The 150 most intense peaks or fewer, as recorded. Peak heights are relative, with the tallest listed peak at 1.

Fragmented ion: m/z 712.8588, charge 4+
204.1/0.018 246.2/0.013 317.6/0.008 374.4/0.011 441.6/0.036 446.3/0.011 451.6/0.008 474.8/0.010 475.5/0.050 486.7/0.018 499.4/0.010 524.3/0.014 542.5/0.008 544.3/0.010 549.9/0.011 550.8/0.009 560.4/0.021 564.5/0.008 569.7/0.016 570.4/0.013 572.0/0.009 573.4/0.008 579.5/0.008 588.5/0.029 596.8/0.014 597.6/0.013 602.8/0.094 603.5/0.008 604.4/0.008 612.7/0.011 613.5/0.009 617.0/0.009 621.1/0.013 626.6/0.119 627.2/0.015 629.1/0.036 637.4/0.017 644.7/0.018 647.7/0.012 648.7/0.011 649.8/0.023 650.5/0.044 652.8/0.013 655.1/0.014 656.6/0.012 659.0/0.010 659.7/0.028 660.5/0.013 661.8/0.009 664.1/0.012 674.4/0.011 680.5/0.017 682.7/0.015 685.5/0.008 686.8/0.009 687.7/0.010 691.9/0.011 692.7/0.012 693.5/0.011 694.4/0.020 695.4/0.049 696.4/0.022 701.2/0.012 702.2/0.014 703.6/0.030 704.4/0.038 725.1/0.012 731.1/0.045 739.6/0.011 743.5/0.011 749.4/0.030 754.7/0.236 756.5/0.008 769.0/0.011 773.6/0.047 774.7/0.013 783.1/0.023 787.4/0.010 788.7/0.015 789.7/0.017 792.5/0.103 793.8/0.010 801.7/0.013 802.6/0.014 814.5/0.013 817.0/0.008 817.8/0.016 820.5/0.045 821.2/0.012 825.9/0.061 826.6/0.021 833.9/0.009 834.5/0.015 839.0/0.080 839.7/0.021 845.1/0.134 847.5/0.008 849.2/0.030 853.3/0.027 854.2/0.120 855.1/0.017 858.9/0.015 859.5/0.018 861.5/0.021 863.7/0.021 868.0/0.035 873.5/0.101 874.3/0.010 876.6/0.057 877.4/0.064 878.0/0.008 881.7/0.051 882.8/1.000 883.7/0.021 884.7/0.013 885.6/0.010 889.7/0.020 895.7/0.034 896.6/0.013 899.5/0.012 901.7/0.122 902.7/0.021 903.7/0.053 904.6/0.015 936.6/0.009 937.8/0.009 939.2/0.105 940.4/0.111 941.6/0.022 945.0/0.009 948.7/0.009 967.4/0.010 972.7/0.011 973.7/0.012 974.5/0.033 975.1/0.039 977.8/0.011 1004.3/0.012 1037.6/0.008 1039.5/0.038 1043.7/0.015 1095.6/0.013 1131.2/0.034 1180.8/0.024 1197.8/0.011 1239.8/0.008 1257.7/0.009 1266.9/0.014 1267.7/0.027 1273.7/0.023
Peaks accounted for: 475.5 (y5); 588.5 (y6 +I); 659.7 (y7 +A); 773.6 (y8 +N); 901.7 (y9 +Q); 650.5 (b6); 854.2 (b16++); 903.7 (b17++ +V); 602.8 (b17+++); 939.2 (b18++ +A); 626.6 (b18+++); 1131.2 (b22++); 792.5 (b23+++ +I); 882.8 (b26+++ +TGI); 839.0 (b25-H2O+++); 845.1 (b16-H2O++ or b25+++); 660.5 (y7 isotope); 774.7 (y8 isotope); 902.7 (y9 isotope)
Candidates, best first:
1. M(+15.99)KTDASTNANNKVDAEVAAQNAITGIGK (confidence 0.99)
Molecular formula: C116H198N36O45S; Calculated monoisotopic mass: 2847.4032 Da; Error: +1.0 ppm; Matched intensity: 45%; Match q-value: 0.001; Precursor neutral mass: 2847.406 Da; Residues the ladder does not order: M1-S6, T7-E16, T24-I26, G27-K28

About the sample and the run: Organisms in this study: Bathymodiolus thermophilus and Bathymodiolus azoricus. Conditions of this sample: material: gill tissue. The digestion used trypsin. Expect fragment mass errors of up to 0.5 m/z.